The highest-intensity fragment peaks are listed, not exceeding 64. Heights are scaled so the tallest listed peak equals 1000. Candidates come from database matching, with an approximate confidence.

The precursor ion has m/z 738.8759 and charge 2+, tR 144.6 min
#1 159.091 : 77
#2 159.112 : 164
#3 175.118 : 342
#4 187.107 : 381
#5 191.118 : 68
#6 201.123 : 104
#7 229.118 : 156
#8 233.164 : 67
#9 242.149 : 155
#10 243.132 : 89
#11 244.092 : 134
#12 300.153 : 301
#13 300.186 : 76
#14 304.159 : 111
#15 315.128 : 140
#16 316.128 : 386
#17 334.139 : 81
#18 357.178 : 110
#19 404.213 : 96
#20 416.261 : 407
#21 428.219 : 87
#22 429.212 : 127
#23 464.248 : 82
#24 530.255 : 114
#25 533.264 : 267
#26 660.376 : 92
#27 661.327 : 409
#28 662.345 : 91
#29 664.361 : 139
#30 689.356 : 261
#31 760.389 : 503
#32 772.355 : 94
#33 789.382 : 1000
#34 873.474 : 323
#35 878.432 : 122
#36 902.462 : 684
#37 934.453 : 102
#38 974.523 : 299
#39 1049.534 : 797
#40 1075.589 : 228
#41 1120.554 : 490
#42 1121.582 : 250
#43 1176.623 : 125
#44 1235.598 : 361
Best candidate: GALDAFIQQTQER
Reliability: secure, 99%
Other possibilities: none found
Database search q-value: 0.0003
Neutral mass: 1475.737 Da
Residues whose order the peaks leave open: G1-L3, T10-Q11
Ion assignments: 789.382 (y6), 1049.534 (y8), 902.462 (y7), 1120.554 (y9), 661.327 (y5), 1235.598 (y10), 175.118 (y1), 300.153 (int(ALD)), 533.264 (y4), 229.118 (int(LD)), 242.149 (b3), 304.159 (y2), 357.178 (b4), 201.123 (int(LD-CO)), 772.355 (y6-NH3), 428.219 (b5), 334.139 (int(DAF))

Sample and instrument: The sample: organism: Trichodesmium; material: colonies of mixed morphology; setting: open ocean surface, subtropical Atlantic; extract: SDS protein extract, tryptic digest. Proteolysis: trypsin. What were the spectra measured on? Q Exactive HF.